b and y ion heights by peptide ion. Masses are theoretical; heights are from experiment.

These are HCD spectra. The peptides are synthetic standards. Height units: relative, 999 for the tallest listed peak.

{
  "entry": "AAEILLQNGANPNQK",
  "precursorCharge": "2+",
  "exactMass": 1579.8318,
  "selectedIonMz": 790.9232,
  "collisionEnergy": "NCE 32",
  "mz": [143.081, 147.113, 272.124, 275.171, 385.208, 389.214, 486.267, 498.292, 542.281, 600.310, 611.376, 671.347, 728.369, 739.435, 842.411, 910.499, 970.470, 1083.554, 1196.638, 1309.722],
  "ab": [320, 40, 769, 70, 609, 70, 999, 350, 20, 220, 90, 50, 290, 20, 410, 20, 280, 519, 300, 40],
  "label": ["b(2)", "y(1)", "b(3)", "y(2)", "b(4)", "y(3)", "y(4)", "b(5)", "y(10)^2+", "y(5)", "b(6)", "y(6)", "y(7)", "b(7)", "y(8)", "b(9)", "y(9)", "y(10)", "y(11)", "y(12)"]
}

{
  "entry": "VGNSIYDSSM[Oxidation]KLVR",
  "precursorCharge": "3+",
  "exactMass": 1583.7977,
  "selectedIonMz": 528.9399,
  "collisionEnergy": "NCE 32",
  "mz": [136.074, 157.097, 175.119, 271.140, 274.187, 331.705, 358.172, 375.221, 387.271, 418.737, 476.250, 515.366, 557.782, 614.324, 657.840, 662.402, 705.850, 714.861, 743.372, 749.434, 836.466, 951.493, 1114.556, 1227.640],
  "ab": [230, 380, 230, 130, 110, 20, 80, 30, 130, 270, 220, 110, 999, 310, 320, 40, 30, 180, 539, 70, 190, 260, 380, 30],
  "label": ["imm(Y)", "b(2)", "y(1)", "b(3)", "y(2)", "y(5)^2+", "b(4)", "y(6)^2+", "y(3)", "y(7)^2+", "y(8)^2+", "y(4)", "y(9)^2+", "y(10)^2+", "y(11)^2+", "y(5)", "b(13)^2+", "y(12)^2+", "y(13)^2+", "y(6)", "y(7)", "y(8)", "y(9)", "y(10)"]
}

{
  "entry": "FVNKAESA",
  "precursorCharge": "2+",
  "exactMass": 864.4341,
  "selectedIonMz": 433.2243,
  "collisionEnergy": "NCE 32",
  "mz": [177.087, 247.144, 361.187, 489.282, 505.262, 560.319, 619.305, 689.362, 718.373],
  "ab": [519, 250, 70, 50, 290, 110, 999, 110, 250],
  "label": ["y(2)", "b(2)", "b(3)", "b(4)", "y(5)", "b(5)", "y(6)", "b(6)", "y(7)"]
}

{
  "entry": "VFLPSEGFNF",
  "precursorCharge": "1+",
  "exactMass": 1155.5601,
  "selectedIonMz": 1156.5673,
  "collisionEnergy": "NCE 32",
  "mz": [166.086, 247.144, 280.129, 360.228, 613.262, 673.356, 700.294, 730.377, 797.346, 877.445, 910.430],
  "ab": [10, 669, 210, 100, 50, 20, 40, 40, 999, 30, 160],
  "label": ["y(1)", "b(2)", "y(2)", "b(3)", "y(5)", "b(6)", "y(6)", "b(7)", "y(7)", "b(8)", "y(8)"]
}

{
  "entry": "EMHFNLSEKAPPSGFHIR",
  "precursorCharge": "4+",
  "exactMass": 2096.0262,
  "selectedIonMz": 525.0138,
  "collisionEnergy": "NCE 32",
  "mz": [175.119, 213.135, 261.090, 286.669, 288.203, 304.168, 315.180, 370.545, 398.149, 407.222, 425.262, 442.570, 455.748, 491.267, 518.279, 545.218, 555.314, 567.302, 572.330, 594.279, 619.836, 629.352, 642.806, 659.261, 663.352, 716.384, 772.345, 813.437, 850.449, 910.489, 981.526, 988.419],
  "ab": [140, 190, 10, 50, 150, 70, 20, 60, 70, 270, 250, 20, 999, 80, 30, 30, 60, 20, 60, 60, 20, 200, 20, 70, 20, 200, 60, 360, 30, 230, 60, 20],
  "label": ["y(1)", "y(3)^2+", "b(2)", "y(4)^2+", "y(2)", "y(8)^3+", "y(5)^2+", "y(10)^3+", "b(3)", "y(7)^2+", "y(3)", "y(12)^3+", "y(8)^2+", "y(9)^2+", "y(14)^3+", "b(4)", "y(10)^2+", "y(15)^3+", "y(4)", "b(10)^2+", "y(11)^2+", "y(5)", "b(11)^2+", "b(5)", "y(12)^2+", "y(6)", "b(6)", "y(7)", "y(15)^2+", "y(8)", "y(9)", "b(8)"]
}

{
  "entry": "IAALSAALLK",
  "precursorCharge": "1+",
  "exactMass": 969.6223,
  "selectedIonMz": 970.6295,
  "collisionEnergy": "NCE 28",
  "mz": [147.113, 185.128, 256.166, 260.197, 369.250, 373.281, 444.318, 456.282, 515.355, 527.319, 598.356, 602.387, 711.440, 715.471, 786.508, 824.524, 857.545],
  "ab": [30, 30, 140, 50, 100, 180, 270, 160, 160, 300, 999, 210, 589, 70, 100, 150, 30],
  "label": ["y(1)", "b(2)", "b(3)", "y(2)", "b(4)", "y(3)", "y(4)", "b(5)", "y(5)", "b(6)", "b(7)", "y(6)", "b(8)", "y(7)", "y(8)", "b(9)", "y(9)"]
}

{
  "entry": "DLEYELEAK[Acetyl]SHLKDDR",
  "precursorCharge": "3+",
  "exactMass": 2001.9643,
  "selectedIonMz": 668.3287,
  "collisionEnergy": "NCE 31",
  "mz": [175.119, 229.118, 290.146, 358.161, 405.173, 435.725, 520.778, 521.224, 533.268, 556.296, 620.818, 646.352, 677.360, 741.881, 783.411, 823.413, 870.443, 887.934, 1040.548, 1111.585, 1240.628, 1353.712],
  "ab": [190, 509, 420, 310, 90, 60, 110, 20, 110, 320, 440, 110, 689, 599, 100, 999, 270, 559, 80, 120, 70, 20],
  "label": ["y(1)", "b(2)", "y(2)", "b(3)", "y(3)", "y(7)^2+", "y(8)^2+", "b(4)", "y(4)", "y(9)^2+", "y(10)^2+", "y(5)", "y(11)^2+", "y(12)^2+", "y(6)", "y(13)^2+", "y(7)", "y(14)^2+", "y(8)", "y(9)", "y(10)", "y(11)"]
}

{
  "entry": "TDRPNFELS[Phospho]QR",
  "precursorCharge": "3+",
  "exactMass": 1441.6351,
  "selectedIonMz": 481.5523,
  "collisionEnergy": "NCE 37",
  "mz": [175.119, 217.082, 292.643, 303.178, 373.183, 584.279, 731.347, 860.390],
  "ab": [829, 170, 60, 210, 330, 999, 320, 160],
  "label": ["y(1)", "b(2)", "b(5)^2+", "y(2)", "b(3)", "b(5)", "b(6)", "b(7)"]
}

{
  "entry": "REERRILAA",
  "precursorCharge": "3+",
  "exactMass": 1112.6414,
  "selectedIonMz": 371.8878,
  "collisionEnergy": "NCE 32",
  "mz": [161.092, 274.176, 286.151, 350.235, 364.202, 414.756, 415.194, 420.744, 477.286, 479.277, 512.804, 543.361],
  "ab": [403, 53, 754, 403, 210, 999, 210, 70, 140, 298, 70, 105],
  "label": ["y(2)", "y(3)", "b(2)", "y(6)^2+", "b(5)^2+", "y(7)^2+", "b(3)", "b(6)^2+", "b(7)^2+", "y(8)^2+", "b(8)^2+", "y(5)"]
}